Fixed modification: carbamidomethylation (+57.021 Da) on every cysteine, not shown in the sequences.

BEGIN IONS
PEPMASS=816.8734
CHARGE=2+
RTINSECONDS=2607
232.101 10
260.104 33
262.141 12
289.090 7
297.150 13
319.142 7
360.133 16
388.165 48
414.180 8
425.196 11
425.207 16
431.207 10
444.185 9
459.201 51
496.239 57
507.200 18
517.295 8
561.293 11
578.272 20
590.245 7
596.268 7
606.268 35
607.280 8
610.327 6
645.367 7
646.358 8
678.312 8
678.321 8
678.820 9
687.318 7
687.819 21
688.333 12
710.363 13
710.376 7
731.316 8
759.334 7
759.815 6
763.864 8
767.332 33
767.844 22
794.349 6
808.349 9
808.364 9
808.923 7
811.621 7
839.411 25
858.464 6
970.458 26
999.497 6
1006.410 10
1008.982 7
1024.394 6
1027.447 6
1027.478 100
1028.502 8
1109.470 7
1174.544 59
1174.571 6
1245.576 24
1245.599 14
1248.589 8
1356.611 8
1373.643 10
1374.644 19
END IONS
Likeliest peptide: VCQAFGMETIAYDK
Conf.: 99%
Mods: only the fixed ones
Cleavages seen: 11 of 13
From protein: Glyoxylate reductase (NEF87_002044, A0ABY6HQJ2)
Residues: 162-175
Protein's organism: Candidatus Lokiarchaeum
Precursor neutral mass: 1631.732 Da
Residues the ladder does not order: T9-I10, D13-K14
What each peak is: 260.104: b2, 262.141: y2, 360.133: internal CQA, 388.165: b3, 425.207: y3, 431.207: a4, 459.201: b4, 496.239: y4, 507.200: internal CQAF, 578.272: a5, 606.268: b5, 678.321: y12-H2O²⁺, 678.820: y12-NH3²⁺, 687.318: y12²⁺, 710.376: y6, 767.332: y13²⁺, 808.364: precursor-NH3²⁺, 839.411: y7, 970.458: y8, 1006.410: b9-H2O, 1027.478: y9, 1174.544: y10, 1245.576: y11, 1356.611: y12-NH3, 1373.643: y12

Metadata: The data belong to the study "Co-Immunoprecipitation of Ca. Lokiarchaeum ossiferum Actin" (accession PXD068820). The sample was sourced from Candidatus Lokiarchaeum ossiferum. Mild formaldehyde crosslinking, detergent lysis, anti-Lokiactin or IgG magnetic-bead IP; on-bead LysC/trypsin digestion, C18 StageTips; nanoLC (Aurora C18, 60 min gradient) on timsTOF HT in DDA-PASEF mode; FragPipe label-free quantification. The sample: material: formaldehyde-crosslinked cell lysate; treatment: anti-Lokiactin antibody pull-down; extract: immunoprecipitation, on-bead digest. The protease here was trypsin. Spectra from timsTOF HT.